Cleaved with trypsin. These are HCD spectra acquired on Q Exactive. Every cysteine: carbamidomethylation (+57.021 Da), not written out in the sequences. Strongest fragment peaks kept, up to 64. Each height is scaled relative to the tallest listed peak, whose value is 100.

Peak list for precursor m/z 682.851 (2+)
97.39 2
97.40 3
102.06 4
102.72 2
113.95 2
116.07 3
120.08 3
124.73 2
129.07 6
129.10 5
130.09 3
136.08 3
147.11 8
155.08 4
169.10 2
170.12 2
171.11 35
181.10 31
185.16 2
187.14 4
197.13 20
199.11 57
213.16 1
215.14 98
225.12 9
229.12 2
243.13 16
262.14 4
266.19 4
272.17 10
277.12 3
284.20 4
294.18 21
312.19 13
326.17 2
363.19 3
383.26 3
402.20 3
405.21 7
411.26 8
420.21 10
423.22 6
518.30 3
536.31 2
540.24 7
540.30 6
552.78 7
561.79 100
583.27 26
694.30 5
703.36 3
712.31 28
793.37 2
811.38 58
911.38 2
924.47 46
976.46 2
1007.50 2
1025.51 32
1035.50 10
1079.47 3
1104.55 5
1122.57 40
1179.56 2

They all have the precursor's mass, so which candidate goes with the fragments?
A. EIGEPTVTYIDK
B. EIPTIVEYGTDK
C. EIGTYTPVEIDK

B, that is, EIPTIVEYGTDK.

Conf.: 99%
Annotated peaks: 561.79 is y10(2+), 215.14 is a2, 811.38 is y7, 199.11 is int PT, 924.47 is y8, 1122.57 is y10, 171.11 is int PT-CO, 1025.51 is y9, 181.10 is int PT-H2O, 712.31 is y6, 583.27 is y5, 243.13 is b2, 312.19 is a3, 420.21 is y4, 225.12 is b2-H2O, 147.11 is y1, 411.26 is int PTIV, 552.78 is y10-H2O(2+), 540.30 is int PTIVE, 423.22 is b4-H2O, 694.30 is y6-H2O, 129.10 is y1-H2O, 1104.55 is y10-H2O, 102.06 is a1, 262.14 is y2, 136.08 is immonium Y, 130.09 is y1-NH3, 703.36 is int PTIVEY, 402.20 is y4-H2O, 363.19 is y3, 1007.50 is y9-H2O, 793.37 is y7-H2O, 536.31 is b5-H2O, 185.16 is int IV-CO, 229.12 is int VE, 213.16 is int IV